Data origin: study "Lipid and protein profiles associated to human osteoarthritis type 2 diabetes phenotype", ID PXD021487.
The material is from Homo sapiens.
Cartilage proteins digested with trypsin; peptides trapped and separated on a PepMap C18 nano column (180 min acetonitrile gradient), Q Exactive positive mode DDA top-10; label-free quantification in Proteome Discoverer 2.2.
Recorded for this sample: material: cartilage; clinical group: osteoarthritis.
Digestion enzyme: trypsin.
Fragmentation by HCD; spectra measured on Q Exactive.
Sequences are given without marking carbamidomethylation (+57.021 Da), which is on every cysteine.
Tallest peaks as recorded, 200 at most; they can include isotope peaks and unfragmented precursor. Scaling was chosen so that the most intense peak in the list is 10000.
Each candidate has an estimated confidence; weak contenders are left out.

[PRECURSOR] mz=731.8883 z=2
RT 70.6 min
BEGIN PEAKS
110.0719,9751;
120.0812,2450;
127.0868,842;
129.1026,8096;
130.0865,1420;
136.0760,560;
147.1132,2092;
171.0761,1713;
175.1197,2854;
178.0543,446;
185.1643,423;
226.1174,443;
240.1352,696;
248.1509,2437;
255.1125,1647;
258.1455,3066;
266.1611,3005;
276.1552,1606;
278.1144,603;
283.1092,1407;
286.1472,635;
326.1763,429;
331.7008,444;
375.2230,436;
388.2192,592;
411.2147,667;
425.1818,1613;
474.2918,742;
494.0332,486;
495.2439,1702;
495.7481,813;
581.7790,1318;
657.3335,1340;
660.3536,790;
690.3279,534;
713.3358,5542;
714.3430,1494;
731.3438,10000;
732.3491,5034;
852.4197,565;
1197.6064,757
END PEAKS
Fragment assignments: [(110.0719, "imm(H)"), (120.0812, "imm(F)"), (129.1026, "y(1)-H2O"), (130.0865, "y(1)-NH3"), (136.0760, "imm(Y)"), (147.1132, "y(1)"), (248.1509, "b(2)-H2O"), (258.1455, "y(2)-H2O"), (266.1611, "b(2)"), (276.1552, "y(2)"), (278.1144, "YN internal"), (375.2230, "y(3)"), (411.2147, "b(3)-H2O"), (425.1818, "YNF internal"), (474.2918, "y(4)"), (495.2439, "b(8) 2+"), (495.7481, "b(8) 2+ isotope"), (660.3536, "y(6)"), (690.3279, "b(5)"), (1197.6064, "y(10)")]
What it could be:
- HKYNFIADVVEK, probability 99%
PTMs: none | Formula: C68H103N17O19 | Calculated monoisotopic mass: 1461.7616 Da | Mass error: +0.3 ppm | Share of listed intensity explained: 53% | Taxon: Homo sapiens